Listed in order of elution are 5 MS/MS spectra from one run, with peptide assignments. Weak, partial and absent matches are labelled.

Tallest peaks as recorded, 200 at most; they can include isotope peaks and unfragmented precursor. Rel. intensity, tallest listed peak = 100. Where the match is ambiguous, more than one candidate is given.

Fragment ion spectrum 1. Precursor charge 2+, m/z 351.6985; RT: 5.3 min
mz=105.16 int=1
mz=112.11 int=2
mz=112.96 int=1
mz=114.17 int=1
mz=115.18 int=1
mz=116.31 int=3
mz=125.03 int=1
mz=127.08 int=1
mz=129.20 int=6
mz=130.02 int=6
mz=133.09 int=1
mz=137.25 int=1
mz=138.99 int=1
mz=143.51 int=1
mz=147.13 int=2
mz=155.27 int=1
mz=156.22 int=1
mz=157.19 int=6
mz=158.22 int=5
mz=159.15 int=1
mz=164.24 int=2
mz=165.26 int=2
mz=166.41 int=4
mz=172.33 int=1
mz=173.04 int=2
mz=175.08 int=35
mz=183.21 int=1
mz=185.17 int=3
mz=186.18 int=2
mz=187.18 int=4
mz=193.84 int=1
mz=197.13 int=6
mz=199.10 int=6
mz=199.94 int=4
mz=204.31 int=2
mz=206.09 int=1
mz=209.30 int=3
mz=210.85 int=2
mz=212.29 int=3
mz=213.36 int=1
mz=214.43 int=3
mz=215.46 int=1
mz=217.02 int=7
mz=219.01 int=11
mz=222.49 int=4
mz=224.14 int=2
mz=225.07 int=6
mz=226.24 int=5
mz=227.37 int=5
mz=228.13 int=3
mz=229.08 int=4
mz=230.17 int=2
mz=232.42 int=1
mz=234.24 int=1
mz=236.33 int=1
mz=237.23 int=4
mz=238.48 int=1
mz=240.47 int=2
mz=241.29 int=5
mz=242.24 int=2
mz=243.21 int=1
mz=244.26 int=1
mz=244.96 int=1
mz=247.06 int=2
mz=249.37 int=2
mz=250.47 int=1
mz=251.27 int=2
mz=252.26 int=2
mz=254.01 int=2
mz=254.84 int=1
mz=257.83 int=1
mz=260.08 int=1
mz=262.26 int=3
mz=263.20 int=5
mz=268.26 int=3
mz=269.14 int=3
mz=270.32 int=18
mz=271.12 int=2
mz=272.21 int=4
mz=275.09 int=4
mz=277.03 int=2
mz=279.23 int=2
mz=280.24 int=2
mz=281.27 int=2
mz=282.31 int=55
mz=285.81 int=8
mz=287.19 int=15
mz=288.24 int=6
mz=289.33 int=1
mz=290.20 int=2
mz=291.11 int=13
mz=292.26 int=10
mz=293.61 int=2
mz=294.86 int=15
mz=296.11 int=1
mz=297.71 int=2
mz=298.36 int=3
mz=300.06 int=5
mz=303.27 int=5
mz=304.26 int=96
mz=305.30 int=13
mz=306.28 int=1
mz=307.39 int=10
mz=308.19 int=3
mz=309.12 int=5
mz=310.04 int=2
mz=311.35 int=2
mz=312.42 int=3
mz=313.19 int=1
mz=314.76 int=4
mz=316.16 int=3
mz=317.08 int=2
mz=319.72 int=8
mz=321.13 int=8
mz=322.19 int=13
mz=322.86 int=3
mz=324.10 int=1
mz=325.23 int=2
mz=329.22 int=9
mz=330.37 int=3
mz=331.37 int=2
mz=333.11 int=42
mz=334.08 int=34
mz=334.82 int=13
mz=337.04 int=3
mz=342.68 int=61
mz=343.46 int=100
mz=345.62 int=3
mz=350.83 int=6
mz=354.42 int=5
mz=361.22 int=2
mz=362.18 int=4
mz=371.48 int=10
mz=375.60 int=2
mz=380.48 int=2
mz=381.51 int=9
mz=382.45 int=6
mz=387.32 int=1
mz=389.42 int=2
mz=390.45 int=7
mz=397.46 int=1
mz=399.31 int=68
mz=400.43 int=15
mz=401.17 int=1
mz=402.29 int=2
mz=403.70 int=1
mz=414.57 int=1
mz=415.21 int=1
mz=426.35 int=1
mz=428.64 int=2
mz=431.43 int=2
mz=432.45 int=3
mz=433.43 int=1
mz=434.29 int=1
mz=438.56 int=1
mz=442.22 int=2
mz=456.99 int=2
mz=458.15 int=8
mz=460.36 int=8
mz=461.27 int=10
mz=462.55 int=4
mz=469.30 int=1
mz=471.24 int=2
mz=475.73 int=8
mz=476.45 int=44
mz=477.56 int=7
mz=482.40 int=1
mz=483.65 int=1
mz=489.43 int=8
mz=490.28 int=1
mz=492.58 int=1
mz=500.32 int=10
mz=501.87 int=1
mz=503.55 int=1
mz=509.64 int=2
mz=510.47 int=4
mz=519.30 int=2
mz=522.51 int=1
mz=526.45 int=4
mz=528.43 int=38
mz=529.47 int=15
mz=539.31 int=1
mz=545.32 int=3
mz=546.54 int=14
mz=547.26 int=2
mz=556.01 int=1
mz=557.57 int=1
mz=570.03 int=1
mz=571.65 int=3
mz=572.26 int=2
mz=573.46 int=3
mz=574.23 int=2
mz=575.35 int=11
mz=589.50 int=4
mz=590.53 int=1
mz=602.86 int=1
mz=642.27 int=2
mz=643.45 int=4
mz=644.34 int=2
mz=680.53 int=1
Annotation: 175.08: y(1); 304.26: y(2); 489.43: y(4); 546.54: y(5); 399.31: b(5); 528.43: b(6); 287.19: y(2)-NH3; 129.20: a(2); 342.68: prec-H2O²⁺; 400.43: b(5)+i; 490.28: y(4)+i; 529.47: b(6)+i
Ranking:
1. GVGKGER - 30%

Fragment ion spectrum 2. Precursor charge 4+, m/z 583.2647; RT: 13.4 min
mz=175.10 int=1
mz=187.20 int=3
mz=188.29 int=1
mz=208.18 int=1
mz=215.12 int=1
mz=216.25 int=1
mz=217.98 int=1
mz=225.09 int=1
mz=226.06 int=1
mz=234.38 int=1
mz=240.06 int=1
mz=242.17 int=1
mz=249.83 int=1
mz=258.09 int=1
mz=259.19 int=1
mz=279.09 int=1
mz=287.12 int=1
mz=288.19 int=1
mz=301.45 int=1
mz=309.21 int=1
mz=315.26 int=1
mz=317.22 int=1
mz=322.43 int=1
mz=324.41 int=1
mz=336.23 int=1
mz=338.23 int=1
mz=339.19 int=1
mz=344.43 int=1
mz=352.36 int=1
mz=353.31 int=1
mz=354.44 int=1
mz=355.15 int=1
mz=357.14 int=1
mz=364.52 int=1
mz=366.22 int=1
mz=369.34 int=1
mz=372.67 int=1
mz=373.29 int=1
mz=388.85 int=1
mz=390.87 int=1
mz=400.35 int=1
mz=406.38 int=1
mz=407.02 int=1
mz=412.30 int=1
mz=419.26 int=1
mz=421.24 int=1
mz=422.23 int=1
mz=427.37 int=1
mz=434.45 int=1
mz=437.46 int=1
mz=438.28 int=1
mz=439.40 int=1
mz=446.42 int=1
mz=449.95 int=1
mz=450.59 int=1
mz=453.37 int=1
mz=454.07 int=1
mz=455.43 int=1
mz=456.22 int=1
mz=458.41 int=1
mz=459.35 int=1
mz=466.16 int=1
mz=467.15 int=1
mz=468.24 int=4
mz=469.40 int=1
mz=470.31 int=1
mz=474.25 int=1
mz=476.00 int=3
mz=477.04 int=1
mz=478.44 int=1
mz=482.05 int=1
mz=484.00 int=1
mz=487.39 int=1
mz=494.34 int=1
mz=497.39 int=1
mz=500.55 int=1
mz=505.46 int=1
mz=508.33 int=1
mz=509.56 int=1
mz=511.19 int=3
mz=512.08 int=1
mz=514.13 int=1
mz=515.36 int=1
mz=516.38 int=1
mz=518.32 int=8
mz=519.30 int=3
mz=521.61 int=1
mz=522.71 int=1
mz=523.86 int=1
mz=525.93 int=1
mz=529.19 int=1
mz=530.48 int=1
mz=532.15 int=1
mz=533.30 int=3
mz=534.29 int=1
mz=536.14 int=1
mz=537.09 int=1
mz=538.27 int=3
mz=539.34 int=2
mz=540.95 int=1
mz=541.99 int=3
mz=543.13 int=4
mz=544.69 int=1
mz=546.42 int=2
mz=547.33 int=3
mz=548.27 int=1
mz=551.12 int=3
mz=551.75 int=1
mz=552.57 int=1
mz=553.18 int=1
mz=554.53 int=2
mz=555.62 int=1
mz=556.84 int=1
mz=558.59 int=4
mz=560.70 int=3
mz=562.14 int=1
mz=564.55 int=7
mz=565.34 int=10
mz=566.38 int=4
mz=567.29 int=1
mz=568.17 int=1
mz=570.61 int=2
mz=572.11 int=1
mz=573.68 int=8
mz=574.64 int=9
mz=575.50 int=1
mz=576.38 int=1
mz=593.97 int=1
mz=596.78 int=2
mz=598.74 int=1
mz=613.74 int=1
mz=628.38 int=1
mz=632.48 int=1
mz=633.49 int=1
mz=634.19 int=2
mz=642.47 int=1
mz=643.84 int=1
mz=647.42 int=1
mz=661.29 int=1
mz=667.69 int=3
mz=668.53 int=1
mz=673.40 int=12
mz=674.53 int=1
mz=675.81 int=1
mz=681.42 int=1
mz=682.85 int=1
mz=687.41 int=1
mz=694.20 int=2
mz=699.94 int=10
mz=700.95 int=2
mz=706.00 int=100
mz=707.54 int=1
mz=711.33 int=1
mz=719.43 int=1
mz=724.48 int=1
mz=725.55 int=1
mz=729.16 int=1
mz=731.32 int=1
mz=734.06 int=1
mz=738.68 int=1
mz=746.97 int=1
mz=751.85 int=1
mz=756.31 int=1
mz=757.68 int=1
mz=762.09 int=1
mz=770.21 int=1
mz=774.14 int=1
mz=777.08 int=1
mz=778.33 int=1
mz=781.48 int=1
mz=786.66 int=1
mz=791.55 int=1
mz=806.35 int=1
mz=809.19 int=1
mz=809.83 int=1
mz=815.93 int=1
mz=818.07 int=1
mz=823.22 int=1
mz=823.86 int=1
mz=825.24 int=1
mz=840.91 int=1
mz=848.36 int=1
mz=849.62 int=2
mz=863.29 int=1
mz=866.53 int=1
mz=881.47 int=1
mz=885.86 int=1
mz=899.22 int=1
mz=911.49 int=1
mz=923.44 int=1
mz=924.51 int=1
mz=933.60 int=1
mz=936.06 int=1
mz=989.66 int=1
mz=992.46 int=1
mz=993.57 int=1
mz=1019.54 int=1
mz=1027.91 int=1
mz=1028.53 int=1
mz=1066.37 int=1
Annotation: none made
Ranking: none found

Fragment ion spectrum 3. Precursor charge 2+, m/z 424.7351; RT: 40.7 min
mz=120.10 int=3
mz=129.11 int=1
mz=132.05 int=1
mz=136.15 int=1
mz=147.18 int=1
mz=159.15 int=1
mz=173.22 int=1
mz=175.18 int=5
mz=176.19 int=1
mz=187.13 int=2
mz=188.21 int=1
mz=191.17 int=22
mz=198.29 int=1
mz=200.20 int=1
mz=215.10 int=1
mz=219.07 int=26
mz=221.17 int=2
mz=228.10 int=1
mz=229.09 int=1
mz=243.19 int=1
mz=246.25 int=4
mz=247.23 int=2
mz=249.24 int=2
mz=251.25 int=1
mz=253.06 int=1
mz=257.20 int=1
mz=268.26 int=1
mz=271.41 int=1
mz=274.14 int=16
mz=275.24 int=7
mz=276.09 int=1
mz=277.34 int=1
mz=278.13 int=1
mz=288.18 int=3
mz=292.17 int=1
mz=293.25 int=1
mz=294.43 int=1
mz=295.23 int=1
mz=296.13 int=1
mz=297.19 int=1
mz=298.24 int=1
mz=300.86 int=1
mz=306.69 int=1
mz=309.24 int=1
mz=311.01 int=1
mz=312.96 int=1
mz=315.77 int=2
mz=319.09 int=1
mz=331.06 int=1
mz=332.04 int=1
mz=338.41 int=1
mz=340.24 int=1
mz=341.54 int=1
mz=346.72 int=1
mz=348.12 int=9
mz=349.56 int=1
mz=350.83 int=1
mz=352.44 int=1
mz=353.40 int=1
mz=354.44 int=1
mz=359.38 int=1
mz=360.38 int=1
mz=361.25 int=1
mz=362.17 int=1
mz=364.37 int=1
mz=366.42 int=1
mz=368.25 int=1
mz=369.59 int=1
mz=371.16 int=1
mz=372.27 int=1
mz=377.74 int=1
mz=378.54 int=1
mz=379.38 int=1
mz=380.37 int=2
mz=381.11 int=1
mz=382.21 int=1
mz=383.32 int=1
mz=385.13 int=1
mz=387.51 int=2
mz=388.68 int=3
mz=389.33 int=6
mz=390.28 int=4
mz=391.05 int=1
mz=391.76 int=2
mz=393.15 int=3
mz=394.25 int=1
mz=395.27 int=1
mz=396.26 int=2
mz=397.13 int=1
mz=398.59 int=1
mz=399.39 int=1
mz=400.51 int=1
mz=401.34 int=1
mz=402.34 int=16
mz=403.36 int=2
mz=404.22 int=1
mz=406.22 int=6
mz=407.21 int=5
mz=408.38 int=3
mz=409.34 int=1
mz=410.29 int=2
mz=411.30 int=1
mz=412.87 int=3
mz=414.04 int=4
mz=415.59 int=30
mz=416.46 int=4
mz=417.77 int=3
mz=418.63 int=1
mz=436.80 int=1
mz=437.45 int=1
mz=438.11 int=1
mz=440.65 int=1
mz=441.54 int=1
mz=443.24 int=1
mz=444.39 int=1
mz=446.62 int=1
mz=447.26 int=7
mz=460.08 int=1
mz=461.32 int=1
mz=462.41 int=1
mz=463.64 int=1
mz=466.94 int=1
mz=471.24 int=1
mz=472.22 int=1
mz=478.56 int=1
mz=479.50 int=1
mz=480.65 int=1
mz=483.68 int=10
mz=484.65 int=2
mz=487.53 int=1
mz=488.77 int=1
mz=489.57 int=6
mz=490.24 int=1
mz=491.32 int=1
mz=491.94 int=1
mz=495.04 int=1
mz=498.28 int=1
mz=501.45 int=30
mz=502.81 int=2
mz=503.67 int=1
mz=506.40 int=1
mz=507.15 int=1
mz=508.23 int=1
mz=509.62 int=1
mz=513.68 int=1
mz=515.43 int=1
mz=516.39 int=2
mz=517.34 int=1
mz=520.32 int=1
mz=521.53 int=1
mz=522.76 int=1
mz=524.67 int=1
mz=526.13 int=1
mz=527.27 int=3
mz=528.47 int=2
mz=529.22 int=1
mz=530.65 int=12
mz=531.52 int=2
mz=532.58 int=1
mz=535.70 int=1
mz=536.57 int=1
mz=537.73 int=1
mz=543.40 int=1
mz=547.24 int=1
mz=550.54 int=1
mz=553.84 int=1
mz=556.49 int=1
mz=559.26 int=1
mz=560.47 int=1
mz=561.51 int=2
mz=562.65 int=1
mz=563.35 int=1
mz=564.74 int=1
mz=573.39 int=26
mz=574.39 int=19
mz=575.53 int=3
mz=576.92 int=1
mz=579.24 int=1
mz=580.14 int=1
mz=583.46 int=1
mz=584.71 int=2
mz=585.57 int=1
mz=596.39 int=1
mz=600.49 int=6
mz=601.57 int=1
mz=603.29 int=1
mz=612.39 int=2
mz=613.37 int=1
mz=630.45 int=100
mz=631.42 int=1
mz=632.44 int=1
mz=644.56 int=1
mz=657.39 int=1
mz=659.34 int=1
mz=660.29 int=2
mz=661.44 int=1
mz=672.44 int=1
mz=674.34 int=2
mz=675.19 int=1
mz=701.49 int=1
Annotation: 175.18: y(1); 288.18: y(2); 402.34: y(3); 501.45: y(4); 630.45: y(5); 315.77: y(5)²⁺; 389.33: y(6)²⁺; 219.07: b(2); 348.12: b(3); 447.26: b(4); 674.34: b(6); 191.17: a(2); 415.59: prec-H2O²⁺; 120.10: imm(F); 403.36: y(3)+i; 631.42: y(5)+i; 675.19: b(6)+i
Ranking:
1. AFEVNIR - 90%
Bond coverage: 6 of 6
Residues whose order the peaks leave open: none

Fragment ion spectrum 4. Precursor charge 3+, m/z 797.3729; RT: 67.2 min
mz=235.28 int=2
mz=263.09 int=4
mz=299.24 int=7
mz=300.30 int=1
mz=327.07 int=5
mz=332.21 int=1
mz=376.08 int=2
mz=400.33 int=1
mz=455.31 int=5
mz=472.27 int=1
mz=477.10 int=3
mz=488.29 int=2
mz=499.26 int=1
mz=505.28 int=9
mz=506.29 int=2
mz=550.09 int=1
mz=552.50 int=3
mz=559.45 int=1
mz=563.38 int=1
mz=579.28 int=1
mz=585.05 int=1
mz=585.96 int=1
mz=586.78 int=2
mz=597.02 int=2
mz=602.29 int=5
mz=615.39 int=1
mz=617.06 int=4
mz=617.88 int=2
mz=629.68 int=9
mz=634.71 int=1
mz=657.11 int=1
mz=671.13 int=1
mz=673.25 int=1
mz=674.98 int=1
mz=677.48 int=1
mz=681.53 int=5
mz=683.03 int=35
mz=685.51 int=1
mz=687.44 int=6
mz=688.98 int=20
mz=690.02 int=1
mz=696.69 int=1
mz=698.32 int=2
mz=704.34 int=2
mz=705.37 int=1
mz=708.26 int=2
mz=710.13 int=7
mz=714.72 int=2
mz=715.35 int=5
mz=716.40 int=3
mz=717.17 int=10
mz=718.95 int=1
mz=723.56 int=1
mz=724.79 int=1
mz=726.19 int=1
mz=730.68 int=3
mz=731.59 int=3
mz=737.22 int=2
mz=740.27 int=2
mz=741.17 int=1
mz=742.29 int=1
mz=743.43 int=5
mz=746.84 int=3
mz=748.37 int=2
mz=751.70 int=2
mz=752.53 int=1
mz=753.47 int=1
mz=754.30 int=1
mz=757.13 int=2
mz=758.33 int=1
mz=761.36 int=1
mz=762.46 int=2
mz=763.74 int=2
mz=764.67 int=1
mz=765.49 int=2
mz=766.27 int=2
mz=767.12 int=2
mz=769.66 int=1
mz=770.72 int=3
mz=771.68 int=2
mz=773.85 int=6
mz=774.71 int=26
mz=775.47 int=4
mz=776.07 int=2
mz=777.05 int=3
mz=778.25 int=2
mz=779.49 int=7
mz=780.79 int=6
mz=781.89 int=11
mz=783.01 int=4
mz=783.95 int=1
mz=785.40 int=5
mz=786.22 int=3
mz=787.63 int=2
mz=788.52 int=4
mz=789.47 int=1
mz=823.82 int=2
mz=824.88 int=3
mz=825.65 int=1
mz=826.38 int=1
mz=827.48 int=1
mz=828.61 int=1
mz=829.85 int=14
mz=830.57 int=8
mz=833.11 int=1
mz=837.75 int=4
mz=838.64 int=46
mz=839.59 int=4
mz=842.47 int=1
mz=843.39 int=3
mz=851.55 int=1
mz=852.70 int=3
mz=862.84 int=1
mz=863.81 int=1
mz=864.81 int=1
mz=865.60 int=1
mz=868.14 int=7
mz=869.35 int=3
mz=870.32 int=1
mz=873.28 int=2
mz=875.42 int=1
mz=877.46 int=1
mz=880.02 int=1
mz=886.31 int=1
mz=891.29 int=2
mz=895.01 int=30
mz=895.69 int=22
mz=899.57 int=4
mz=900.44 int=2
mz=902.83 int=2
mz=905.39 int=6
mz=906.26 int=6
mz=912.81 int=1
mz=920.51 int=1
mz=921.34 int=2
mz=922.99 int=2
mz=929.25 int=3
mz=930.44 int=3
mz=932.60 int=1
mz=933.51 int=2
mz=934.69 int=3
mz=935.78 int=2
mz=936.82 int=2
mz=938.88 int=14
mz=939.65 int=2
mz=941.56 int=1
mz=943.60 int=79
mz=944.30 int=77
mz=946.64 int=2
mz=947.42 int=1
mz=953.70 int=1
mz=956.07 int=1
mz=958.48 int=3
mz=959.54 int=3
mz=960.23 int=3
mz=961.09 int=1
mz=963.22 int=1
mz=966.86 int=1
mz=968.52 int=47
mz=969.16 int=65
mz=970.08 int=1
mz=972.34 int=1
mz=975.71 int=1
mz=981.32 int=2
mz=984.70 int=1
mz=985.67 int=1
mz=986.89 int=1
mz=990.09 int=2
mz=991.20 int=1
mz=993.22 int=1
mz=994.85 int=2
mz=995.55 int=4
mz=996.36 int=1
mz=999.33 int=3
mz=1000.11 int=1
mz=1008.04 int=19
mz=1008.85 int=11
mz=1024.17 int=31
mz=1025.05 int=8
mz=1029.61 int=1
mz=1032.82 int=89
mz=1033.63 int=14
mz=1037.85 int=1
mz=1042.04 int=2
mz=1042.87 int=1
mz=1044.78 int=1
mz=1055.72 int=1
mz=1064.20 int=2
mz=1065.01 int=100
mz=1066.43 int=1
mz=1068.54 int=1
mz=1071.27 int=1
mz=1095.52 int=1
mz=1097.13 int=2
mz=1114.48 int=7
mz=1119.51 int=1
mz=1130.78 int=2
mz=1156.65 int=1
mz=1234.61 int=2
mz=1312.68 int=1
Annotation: none made
Ranking: unassigned

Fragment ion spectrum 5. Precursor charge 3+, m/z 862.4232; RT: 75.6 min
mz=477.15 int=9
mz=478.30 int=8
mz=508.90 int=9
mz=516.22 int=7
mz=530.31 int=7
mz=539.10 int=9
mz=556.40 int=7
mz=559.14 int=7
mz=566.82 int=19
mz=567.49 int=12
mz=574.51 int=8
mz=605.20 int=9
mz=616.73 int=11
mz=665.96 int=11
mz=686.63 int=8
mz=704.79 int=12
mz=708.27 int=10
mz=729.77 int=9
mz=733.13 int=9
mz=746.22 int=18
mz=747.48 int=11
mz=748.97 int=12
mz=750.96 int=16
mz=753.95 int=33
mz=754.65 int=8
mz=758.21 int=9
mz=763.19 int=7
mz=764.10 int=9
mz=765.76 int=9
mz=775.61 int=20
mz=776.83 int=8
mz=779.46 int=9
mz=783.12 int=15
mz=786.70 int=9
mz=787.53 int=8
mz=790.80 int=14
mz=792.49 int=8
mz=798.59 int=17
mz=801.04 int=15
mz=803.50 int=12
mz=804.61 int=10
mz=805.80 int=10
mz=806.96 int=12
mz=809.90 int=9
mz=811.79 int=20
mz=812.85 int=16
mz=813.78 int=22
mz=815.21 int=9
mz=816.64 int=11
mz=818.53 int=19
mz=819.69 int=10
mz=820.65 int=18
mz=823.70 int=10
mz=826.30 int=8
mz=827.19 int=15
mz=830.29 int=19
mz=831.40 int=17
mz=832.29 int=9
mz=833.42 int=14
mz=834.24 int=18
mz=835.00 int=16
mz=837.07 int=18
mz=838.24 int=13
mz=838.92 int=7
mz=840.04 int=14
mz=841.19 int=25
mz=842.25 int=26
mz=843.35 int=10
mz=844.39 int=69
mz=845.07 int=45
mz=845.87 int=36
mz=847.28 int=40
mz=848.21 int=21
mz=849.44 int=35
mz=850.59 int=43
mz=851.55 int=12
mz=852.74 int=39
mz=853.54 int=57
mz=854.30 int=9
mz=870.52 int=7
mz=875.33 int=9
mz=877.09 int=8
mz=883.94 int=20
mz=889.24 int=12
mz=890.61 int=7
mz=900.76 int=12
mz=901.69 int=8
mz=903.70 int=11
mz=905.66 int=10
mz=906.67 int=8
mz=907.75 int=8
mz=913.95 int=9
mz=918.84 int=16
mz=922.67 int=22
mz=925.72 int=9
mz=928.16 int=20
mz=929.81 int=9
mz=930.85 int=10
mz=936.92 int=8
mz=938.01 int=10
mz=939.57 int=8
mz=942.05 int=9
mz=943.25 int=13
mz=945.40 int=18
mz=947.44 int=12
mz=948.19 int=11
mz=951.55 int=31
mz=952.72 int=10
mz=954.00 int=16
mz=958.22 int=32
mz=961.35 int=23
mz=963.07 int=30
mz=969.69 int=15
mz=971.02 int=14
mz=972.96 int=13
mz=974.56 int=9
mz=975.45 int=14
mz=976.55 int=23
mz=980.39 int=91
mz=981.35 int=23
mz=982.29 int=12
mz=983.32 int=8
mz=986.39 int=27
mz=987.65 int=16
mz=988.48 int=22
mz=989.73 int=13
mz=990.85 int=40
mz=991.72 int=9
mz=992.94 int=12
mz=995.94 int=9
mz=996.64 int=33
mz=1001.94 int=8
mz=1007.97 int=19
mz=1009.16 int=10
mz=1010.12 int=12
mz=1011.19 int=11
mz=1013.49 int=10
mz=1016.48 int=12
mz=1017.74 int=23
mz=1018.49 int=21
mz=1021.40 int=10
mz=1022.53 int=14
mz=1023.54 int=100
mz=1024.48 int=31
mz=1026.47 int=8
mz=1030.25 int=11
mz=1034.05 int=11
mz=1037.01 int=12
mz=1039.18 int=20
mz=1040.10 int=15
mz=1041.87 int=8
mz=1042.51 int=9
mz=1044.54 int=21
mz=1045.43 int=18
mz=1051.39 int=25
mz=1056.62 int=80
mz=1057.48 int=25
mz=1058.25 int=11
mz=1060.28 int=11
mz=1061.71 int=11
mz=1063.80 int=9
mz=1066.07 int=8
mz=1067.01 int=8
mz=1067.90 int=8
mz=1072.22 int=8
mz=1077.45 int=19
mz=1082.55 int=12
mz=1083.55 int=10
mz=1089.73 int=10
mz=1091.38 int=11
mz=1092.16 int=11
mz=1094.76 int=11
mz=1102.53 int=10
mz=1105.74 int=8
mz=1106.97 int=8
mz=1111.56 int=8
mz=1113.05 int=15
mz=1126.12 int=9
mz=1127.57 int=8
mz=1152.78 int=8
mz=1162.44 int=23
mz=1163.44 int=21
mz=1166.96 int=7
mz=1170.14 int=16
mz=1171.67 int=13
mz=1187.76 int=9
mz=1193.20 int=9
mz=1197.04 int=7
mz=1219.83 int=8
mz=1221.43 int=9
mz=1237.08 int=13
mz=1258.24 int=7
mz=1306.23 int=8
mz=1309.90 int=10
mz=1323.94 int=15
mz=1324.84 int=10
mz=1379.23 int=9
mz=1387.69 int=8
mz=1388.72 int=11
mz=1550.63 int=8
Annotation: none made
Ranking: no confident match

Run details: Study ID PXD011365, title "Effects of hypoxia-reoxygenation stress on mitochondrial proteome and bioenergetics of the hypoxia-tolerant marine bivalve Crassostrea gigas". The sample material stems from Magallana gigas. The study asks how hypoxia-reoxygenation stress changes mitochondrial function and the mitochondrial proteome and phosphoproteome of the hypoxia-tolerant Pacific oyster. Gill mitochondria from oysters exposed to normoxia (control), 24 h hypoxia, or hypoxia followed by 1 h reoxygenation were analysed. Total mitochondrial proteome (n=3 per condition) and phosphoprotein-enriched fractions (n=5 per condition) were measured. Sample conditions: material: gill mitochondria. Digestion: trypsin. The spectra were recorded with CID fragmentation. Fragment masses are of low resolution, good to about 0.5 m/z.